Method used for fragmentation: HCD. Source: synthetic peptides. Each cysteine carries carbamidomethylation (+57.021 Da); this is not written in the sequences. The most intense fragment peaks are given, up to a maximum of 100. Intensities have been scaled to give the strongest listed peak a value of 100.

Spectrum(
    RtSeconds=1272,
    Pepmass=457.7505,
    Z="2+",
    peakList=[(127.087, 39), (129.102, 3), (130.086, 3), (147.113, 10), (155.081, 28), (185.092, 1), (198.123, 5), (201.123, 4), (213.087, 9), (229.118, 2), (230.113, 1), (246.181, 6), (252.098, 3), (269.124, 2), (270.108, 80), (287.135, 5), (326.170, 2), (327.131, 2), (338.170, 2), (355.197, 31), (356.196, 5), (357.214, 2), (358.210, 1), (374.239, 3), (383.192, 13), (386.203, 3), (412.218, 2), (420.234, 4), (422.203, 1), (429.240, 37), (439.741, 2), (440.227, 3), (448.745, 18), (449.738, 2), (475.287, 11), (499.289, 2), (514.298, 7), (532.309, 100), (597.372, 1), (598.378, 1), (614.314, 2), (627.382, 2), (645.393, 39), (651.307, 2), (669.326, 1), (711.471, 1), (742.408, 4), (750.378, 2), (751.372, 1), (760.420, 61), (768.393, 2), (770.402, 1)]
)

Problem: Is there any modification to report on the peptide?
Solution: No, none to report.

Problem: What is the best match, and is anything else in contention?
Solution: GPDLGTQVK (confidence 99%)

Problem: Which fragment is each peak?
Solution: 127.087 -> a2, 129.102 -> y1-H2O, 130.086 -> y1-NH3, 147.113 -> y1, 155.081 -> b2, 185.092 -> int PD-CO, 201.123 -> int DL-CO, 213.087 -> int PD, 229.118 -> int DL, 230.113 -> int TQ, 246.181 -> y2, 252.098 -> b3-H2O, 269.124 -> int GTQ-H2O, 270.108 -> b3, 287.135 -> int GTQ, 326.170 -> int PDL, 355.197 -> a4, 357.214 -> y3-NH3, 374.239 -> y3, 383.192 -> b4, 386.203 -> int GTQV, 420.234 -> y8-H2O++, 422.203 -> b5-H2O, 429.240 -> y8++, 448.745 -> p-H2O++, 475.287 -> y4, 514.298 -> y5-H2O, 532.309 -> y5, 627.382 -> y6-H2O, 645.393 -> y6, 651.307 -> b7-H2O, 669.326 -> b7, 742.408 -> y7-H2O, 750.378 -> b8-H2O, 760.420 -> y7, 768.393 -> b8